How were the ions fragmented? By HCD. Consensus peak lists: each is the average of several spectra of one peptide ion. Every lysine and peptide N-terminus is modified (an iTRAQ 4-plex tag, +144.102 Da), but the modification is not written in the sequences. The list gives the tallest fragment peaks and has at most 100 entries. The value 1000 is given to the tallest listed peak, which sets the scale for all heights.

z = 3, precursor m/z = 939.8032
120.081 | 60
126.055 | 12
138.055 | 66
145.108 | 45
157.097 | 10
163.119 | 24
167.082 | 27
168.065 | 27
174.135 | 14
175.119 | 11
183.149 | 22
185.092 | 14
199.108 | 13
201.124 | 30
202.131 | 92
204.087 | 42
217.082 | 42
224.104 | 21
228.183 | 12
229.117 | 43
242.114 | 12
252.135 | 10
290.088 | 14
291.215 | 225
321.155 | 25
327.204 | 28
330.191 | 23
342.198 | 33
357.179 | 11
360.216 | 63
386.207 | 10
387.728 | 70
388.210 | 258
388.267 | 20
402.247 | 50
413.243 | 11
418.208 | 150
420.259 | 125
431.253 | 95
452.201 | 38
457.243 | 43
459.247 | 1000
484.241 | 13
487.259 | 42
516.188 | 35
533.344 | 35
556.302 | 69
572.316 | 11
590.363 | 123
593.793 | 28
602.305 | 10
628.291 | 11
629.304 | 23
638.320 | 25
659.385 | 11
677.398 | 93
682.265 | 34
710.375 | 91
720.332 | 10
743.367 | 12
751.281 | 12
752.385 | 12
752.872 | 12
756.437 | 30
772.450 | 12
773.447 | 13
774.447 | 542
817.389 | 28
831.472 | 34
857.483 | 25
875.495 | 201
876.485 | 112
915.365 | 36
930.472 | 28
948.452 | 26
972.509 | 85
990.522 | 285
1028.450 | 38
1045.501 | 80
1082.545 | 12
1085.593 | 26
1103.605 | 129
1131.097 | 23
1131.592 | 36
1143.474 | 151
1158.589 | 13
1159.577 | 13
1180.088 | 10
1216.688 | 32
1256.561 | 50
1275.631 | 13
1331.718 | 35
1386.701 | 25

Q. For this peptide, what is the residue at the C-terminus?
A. Lysine (K).

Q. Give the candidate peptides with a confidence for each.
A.
- GWAPPGPS[Phospho]PSSGALDLLDTPSGLEK (confidence 95%)

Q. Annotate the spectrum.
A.
- tag ion, 145.11
- PS-CO internal, 157.10
- PS-H2O internal, 167.08
- a1, 174.14
- PS internal, 185.09
- TP internal, 199.11
- LD-CO internal, 201.12
- b1, 202.13
- DT internal, 217.08
- PSG-H2O internal, 224.10
- LD internal, 229.12
- PSG internal, 242.11
- PPG internal, 252.14
- y1, 291.22
- LDL internal, 342.20
- GALD internal, 357.18
- a2, 360.22
- y6²⁺, 387.73
- b2, 388.21
- y2-H2O, 402.25
- ALDL internal, 413.24
- y2, 420.26
- a3, 431.25
- b3, 459.25
- PSGLE internal, 484.24
- PPGPS[Phospho] internal, 516.19
- y3, 533.34
- b4, 556.30
- y4, 590.36
- y5-H2O, 659.39
- y5, 677.40
- b6, 710.38
- y6-H2O, 756.44
- y6, 774.45
- y7-H2O, 857.48
- y7, 875.50
- y7 M+1, 876.49
- y8-H2O, 972.51
- y8, 990.52
- y9-H2O, 1085.59
- y9, 1103.61
- y22-H3PO4²⁺, 1131.10
- y22-H3PO4²⁺ M+1, 1131.59
- y22²⁺, 1180.09
- y10, 1216.69
- b13-H3PO4, 1275.63
- y11, 1331.72

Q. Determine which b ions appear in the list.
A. b1, b2, b3, b4 and b6.

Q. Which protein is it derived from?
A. Zinc finger MYM-type protein 3 (Zmym3, Q9JLM4), residues 44 to 68.